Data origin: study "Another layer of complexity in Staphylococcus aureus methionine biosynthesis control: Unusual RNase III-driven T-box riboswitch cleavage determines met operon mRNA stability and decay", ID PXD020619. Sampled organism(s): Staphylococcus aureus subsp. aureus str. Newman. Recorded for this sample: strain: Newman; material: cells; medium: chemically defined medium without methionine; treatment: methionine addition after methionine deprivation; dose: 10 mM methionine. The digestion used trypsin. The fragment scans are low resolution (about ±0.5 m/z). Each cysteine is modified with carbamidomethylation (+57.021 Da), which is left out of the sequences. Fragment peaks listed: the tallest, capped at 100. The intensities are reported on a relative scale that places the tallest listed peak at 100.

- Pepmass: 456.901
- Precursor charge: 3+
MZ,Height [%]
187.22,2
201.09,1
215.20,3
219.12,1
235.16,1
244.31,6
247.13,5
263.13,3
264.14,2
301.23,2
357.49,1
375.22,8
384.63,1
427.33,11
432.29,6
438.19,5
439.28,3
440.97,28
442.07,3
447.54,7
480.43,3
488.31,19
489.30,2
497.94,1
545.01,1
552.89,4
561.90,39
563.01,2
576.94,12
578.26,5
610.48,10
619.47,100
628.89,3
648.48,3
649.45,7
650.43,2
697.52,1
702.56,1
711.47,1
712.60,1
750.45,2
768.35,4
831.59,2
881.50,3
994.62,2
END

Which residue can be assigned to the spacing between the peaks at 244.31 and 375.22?
Subtraction gives 130.91, which matches the residue mass of methionine (M) (131.04).

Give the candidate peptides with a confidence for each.
MDYKETLLMPK (confidence 99%)

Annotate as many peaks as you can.
y2 = 244.31, b2 = 247.13, y3 = 375.22, b7-H2O^2 = 432.29, b7^2 = 440.97, y8^2 = 480.43, y4 = 488.31, y4 M+1 = 489.30, y9-H2O^2 = 552.89, y9^2 = 561.90, y10-H2O^2 = 610.48, y10^2 = 619.47, b6 = 768.35, y7 = 831.59, b7 = 881.50

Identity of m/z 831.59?
Peak m/z 831.59 -> y7: the last 7 residues (ETLLMPK), charge 1+.